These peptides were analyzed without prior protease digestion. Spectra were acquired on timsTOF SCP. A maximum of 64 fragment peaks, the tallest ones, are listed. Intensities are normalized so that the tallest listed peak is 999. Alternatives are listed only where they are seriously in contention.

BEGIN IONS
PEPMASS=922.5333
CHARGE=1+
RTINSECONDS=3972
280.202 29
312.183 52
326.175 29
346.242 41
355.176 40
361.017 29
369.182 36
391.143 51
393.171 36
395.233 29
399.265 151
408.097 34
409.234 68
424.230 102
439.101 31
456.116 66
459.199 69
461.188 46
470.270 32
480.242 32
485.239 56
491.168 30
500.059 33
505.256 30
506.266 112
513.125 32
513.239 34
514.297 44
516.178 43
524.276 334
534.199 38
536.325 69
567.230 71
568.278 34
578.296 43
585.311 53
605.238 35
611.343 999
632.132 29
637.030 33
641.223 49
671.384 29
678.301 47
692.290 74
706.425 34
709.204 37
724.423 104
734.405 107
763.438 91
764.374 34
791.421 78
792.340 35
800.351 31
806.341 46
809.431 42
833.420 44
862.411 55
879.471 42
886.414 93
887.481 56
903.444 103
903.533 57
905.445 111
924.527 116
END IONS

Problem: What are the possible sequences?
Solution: TPLPDPLGL
Confidence: 99%
Runners-up: none in contention

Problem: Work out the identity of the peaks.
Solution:
y6 611.343
b5 524.276
y4 399.265
b5-H2O 506.266
b7 734.405
y7 724.423
a8 763.438
b8 791.421
b4 409.234
b3 312.183
y5 514.297
y7-H2O 706.425
internal-PDPLG 480.242
internal-LPD 326.175

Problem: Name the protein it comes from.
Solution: Zinc finger protein 341 (ZNF341, Q9BYN7), residues 765 to 773.